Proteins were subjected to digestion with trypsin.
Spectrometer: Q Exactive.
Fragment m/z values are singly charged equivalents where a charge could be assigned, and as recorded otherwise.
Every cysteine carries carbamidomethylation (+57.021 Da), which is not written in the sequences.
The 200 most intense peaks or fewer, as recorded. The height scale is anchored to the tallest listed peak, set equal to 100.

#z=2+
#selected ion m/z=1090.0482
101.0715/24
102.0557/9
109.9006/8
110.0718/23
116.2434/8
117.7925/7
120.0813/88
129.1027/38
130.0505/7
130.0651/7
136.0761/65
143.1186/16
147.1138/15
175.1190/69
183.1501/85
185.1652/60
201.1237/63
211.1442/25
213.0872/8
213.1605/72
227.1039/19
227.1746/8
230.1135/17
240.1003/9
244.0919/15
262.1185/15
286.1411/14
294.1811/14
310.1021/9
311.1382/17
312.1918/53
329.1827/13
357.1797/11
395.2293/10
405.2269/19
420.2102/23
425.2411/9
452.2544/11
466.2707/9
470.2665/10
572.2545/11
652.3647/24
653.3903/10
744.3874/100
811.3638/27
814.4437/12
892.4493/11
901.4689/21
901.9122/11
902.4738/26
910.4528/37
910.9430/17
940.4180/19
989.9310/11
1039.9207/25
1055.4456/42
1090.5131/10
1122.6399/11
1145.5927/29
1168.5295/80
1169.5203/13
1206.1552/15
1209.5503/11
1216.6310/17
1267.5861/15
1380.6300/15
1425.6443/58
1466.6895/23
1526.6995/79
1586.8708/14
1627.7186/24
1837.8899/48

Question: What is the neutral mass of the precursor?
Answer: In daltons, 2178.082, from (m/z − 1.00728) × 2.

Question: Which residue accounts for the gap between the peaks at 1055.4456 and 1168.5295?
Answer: The gap is 113.0839, which matches leucine or isoleucine (L/I), residue mass 113.0841.

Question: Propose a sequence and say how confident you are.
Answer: VLEPLTTGTVLDEYQDMVR
Confidence: near certain, 99%

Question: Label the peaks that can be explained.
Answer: 1168.5295 y9, 1526.6995 y13, 213.1605 b2, 175.1190 y1, 136.0761 imm. Y, 185.1652 a2, 1425.6443 y12, 312.1918 int. PLT, 1837.8899 y16, 1055.4456 y8, 910.4528 y16-H2O 2+, 811.3638 y6, 101.0715 imm. Q, 405.2269 y3, 940.4180 y7, 910.9430 y16-NH3 2+, 1267.5861 y10, 294.1811 int. PLT-H2O, 653.3903 b6, 102.0557 imm. E

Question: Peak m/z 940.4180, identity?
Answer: The peak at m/z 940.4180 is y7: the last 7 residues (EYQDMVR), charge 1+.

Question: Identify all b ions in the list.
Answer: b2 and b6.

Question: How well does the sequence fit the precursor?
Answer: Calculated m/z 1090.0512 implies an error of -2.7 ppm.

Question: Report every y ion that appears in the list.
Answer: y1, y3, y6, y7, y8, y9, y10, y12, y13 and y16.